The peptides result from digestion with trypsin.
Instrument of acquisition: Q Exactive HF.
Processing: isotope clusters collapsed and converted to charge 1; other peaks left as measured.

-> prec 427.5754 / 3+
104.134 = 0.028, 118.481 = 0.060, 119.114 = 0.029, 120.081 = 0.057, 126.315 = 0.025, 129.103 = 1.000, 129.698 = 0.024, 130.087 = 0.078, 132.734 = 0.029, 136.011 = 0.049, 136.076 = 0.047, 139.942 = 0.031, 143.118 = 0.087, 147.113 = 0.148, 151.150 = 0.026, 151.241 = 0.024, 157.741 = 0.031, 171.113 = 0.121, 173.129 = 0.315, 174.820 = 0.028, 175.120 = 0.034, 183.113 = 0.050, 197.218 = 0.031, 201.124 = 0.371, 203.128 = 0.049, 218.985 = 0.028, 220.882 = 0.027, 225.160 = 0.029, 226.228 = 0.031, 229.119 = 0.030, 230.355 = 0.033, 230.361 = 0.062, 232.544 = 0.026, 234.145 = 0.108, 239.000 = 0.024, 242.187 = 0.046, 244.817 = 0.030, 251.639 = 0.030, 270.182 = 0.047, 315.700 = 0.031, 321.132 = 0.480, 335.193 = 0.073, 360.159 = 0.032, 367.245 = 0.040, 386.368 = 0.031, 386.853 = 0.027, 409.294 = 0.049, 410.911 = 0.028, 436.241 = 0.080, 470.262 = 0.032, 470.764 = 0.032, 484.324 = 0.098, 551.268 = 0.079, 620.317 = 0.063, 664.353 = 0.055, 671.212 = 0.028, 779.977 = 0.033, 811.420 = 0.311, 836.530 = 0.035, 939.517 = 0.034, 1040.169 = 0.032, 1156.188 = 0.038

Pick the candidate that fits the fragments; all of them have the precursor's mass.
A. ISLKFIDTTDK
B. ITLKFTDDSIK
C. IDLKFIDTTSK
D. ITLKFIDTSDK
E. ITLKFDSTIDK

C = IDLKFIDTTSK. Matched ions (b and y): 2 for A, 1 for B, 10 for C, 1 for D and 1 for E.

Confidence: 0.99
Fragment matches:
ion	m/z
y(1)-H2O	129.103
a(2)	201.124
y(7)	811.420
y(1)	147.113
y(2)	234.145
y(4)	436.241
y(5)	551.268
y(1)-NH3	130.087
y(3)	335.193
imm(F)	120.081
y(6)	664.353
y(8)	939.517
y(8)(2+) M+1	470.764
y(8)(2+)	470.262
b(2)	229.119